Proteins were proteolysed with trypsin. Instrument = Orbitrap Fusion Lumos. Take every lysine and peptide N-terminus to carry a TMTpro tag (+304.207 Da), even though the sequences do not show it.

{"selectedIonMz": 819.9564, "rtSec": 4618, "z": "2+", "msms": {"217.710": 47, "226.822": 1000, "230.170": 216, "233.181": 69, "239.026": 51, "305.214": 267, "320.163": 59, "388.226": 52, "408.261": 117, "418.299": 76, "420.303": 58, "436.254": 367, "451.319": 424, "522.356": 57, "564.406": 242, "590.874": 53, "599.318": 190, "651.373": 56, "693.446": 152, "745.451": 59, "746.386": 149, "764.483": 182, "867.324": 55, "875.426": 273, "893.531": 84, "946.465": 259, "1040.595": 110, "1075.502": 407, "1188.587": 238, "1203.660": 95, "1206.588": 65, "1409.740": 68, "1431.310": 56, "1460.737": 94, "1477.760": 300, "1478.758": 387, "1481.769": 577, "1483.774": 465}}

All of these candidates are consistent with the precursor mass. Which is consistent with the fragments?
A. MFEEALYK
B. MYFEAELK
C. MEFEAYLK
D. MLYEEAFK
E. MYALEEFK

B; MYFEAELK.

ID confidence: secure
Interpreted peaks:
y1: 451.319
b6: 1075.502
b1: 436.254
b4: 875.426
cleaved tag: 305.214
b5: 946.465
y2: 564.406
b7: 1188.587
b2: 599.318
y4: 764.483
y3: 693.446
b3: 746.386
a1: 408.261
y6: 1040.595
y7: 1203.660
y5: 893.531